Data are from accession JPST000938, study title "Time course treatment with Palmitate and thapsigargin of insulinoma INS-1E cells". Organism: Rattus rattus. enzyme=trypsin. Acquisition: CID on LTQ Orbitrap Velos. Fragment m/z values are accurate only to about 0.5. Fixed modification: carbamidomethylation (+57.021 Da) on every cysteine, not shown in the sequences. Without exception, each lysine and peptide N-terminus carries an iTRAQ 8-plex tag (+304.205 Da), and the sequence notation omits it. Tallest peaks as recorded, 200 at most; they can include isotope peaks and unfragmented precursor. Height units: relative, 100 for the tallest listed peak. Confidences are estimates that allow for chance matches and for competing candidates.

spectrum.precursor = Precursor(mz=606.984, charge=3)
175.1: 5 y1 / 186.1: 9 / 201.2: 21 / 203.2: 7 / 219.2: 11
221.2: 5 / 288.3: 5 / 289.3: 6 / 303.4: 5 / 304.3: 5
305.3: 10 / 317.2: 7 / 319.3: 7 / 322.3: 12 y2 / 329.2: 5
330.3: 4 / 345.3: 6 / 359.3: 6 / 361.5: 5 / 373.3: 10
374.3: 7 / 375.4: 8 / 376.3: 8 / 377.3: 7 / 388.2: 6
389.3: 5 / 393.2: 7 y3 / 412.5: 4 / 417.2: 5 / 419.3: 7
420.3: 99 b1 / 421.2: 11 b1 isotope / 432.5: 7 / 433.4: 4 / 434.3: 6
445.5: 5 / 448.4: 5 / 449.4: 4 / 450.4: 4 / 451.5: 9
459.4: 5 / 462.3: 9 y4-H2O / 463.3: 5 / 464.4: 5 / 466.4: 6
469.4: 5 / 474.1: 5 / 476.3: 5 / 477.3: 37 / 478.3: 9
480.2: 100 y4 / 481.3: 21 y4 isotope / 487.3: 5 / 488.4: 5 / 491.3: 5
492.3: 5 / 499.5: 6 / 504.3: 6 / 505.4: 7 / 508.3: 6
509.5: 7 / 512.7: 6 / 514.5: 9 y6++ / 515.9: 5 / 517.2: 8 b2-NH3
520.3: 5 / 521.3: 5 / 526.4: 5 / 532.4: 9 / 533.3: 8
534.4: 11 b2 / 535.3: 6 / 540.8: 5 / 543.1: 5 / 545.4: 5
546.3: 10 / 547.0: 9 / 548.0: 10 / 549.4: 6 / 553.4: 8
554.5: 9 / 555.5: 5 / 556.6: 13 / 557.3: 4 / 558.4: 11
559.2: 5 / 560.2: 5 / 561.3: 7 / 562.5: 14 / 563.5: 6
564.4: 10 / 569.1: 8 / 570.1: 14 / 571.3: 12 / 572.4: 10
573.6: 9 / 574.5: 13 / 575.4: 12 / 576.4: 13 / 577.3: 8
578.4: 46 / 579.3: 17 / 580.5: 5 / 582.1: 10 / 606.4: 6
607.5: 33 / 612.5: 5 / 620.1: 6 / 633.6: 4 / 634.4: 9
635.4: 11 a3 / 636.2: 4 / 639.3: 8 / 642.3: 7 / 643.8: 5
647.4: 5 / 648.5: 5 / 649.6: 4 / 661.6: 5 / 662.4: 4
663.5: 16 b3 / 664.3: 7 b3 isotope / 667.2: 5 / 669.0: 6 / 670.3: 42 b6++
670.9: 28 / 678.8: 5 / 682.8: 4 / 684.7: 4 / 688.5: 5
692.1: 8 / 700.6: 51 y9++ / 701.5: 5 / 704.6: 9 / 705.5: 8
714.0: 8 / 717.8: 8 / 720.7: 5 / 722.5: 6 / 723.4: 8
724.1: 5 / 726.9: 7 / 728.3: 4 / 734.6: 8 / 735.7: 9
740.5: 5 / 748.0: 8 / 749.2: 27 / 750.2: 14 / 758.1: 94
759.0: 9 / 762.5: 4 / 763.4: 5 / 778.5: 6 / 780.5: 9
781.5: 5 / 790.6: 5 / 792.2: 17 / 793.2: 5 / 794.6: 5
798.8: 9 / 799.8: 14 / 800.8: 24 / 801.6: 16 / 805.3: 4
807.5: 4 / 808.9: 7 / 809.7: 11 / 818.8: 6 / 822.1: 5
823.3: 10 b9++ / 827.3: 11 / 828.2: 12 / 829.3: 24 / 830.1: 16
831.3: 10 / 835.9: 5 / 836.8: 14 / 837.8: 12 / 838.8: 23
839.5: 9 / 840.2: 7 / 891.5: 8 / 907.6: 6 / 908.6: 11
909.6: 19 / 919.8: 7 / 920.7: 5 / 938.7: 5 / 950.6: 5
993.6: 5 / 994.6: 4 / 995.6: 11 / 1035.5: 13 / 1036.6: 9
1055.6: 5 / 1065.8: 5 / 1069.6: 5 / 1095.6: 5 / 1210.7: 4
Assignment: DNEEKDSAFR, high, 99%
Elemental formula: C63[13C]14H123N21[15N]2O27
Monoisotopic mass: 1817.9369 Da
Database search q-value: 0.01
Observed mass: 1817.930 Da